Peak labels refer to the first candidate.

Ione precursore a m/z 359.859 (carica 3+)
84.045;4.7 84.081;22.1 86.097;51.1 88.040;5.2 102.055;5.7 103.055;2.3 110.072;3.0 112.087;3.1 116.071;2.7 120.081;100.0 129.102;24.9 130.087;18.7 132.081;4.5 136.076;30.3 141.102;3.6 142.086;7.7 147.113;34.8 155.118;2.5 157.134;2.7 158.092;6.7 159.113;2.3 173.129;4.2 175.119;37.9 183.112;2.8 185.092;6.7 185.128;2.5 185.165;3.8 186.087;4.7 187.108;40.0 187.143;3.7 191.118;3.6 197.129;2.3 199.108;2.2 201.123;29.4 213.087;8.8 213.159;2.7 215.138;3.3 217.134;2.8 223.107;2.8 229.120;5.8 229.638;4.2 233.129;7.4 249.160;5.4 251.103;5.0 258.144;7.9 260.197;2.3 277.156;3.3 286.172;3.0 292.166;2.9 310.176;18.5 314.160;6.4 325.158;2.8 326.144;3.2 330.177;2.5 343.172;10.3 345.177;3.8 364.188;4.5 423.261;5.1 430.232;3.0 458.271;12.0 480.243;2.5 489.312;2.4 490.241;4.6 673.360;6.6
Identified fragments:
imm. K-NH3: 84.081
imm. L/I: 86.097
imm. F: 120.081
y1-H2O: 129.102
y1-NH3: 130.087
imm. Y: 136.076
y1: 147.113
a2: 191.118
int. SY-CO: 223.107
int. YL-CO: 249.160
int. SY: 251.103
int. AK[+58.0055]: 258.144
int. YL: 277.156
y2-H2O: 292.166
y2: 310.176
int. AK[+58.0055]S: 345.177
int. SYL: 364.188
y3: 423.261
y6++: 430.232
y5: 673.360
Call: FAK[+58.0055]SYLYK, 0.75; something else, 0.25
Observed mass: 1076.555 Da

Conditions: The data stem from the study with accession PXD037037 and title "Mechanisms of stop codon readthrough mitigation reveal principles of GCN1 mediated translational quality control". The study covers Caenorhabditis elegans and Homo sapiens. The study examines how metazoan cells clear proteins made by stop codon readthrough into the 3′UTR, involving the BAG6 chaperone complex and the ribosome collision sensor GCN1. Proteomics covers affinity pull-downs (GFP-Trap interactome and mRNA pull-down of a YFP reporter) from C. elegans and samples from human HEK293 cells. Digestion: trypsin. MS/MS on Q Exactive HF, fragmentation by HCD.